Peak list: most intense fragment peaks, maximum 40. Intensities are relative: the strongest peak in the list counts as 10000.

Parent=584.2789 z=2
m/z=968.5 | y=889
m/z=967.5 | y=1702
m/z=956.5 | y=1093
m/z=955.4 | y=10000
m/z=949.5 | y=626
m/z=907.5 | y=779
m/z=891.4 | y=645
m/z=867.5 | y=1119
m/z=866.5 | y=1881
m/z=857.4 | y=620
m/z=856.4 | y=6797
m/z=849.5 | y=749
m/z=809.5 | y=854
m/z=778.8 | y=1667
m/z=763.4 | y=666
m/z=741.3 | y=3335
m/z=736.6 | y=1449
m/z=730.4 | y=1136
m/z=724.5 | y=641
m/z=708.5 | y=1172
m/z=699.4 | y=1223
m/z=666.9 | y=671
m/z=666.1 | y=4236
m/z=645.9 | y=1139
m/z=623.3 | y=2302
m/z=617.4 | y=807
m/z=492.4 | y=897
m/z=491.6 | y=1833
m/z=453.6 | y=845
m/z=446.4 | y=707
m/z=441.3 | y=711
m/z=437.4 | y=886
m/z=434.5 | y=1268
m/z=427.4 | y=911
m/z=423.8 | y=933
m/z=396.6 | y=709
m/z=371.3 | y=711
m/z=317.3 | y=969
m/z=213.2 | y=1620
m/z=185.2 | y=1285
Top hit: VIVDWNM[+15.9949]M[+15.9949]K, probability 0.98
Modifications: oxidation on M7 and oxidation on M8; Chemical formula: C51H82N12O15S2; Explained intensity: 44%; Backbone bonds with an ion: 4 of 8; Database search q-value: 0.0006; Organism: Bdellovibrio bacteriovorus; Neutral mass: 1166.543 Da
Annotation:
m/z=968.5 | y=889 | annotation=?
m/z=967.5 | y=1702 | annotation=?
m/z=956.5 | y=1093 | annotation=y7+i
m/z=955.4 | y=10000 | annotation=y7
m/z=949.5 | y=626 | annotation=?
m/z=907.5 | y=779 | annotation=?
m/z=891.4 | y=645 | annotation=?
m/z=867.5 | y=1119 | annotation=?
m/z=866.5 | y=1881 | annotation=?
m/z=857.4 | y=620 | annotation=?
m/z=856.4 | y=6797 | annotation=y6
m/z=849.5 | y=749 | annotation=?
m/z=809.5 | y=854 | annotation=?
m/z=778.8 | y=1667 | annotation=?
m/z=763.4 | y=666 | annotation=?
m/z=741.3 | y=3335 | annotation=y5
m/z=736.6 | y=1449 | annotation=?
m/z=730.4 | y=1136 | annotation=?
m/z=724.5 | y=641 | annotation=?
m/z=708.5 | y=1172 | annotation=?
m/z=699.4 | y=1223 | annotation=a6
m/z=666.9 | y=671 | annotation=?
m/z=666.1 | y=4236 | annotation=?
m/z=645.9 | y=1139 | annotation=?
m/z=623.3 | y=2302 | annotation=?
m/z=617.4 | y=807 | annotation=?
m/z=492.4 | y=897 | annotation=?
m/z=491.6 | y=1833 | annotation=?
m/z=453.6 | y=845 | annotation=?
m/z=446.4 | y=707 | annotation=?
m/z=441.3 | y=711 | annotation=y3
m/z=437.4 | y=886 | annotation=?
m/z=434.5 | y=1268 | annotation=?
m/z=427.4 | y=911 | annotation=b4
m/z=423.8 | y=933 | annotation=?
m/z=396.6 | y=709 | annotation=?
m/z=371.3 | y=711 | annotation=y5^2
m/z=317.3 | y=969 | annotation=?
m/z=213.2 | y=1620 | annotation=b2
m/z=185.2 | y=1285 | annotation=a2

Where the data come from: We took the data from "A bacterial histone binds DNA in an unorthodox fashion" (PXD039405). Sample details: organism: Bdellovibrio bacteriovorus; material: cells; extract: sucrose gradient top fraction (soluble cytosolic proteins); method: LTQ Orbitrap Velos, CID, 120 min stepped gradient. Digestion was done with trypsin. Dissociation method: CID. Fragment m/z values are accurate only to about 0.5.